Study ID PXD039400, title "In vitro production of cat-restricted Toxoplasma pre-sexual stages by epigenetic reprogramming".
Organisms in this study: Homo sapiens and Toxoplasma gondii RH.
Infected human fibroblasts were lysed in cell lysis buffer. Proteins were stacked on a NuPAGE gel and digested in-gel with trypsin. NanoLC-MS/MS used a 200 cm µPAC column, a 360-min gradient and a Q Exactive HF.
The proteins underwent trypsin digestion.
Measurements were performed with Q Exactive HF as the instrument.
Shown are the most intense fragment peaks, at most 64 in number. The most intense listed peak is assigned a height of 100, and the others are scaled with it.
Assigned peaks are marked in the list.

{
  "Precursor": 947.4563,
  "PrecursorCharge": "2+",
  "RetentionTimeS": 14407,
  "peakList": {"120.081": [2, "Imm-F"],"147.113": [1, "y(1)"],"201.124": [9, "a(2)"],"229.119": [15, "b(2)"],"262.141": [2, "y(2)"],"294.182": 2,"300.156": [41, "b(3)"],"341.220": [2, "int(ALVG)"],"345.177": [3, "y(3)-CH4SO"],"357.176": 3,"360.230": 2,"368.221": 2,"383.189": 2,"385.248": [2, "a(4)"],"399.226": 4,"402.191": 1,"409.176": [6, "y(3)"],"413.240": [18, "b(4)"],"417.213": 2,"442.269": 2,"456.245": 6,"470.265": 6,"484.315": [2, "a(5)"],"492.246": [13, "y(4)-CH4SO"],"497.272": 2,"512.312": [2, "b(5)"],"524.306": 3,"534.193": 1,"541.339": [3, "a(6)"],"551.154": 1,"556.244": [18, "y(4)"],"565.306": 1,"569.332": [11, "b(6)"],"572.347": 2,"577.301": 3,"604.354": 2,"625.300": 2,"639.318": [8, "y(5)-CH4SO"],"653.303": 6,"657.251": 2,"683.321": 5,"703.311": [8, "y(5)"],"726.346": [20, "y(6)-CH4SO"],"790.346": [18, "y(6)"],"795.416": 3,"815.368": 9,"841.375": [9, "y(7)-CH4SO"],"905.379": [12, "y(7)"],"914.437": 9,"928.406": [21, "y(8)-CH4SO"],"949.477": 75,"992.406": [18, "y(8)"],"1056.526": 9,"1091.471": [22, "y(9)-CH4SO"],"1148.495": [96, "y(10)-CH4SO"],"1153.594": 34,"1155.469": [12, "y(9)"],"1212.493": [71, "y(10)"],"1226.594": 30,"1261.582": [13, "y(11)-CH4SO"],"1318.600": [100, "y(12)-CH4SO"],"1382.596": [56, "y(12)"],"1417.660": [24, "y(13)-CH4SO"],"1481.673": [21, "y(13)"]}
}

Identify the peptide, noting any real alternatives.
DIALVGIGYSDSFFM[Oxidation]DK
Posterior probability: 99%
Competing matches: nothing close

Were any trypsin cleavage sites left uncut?
It has none.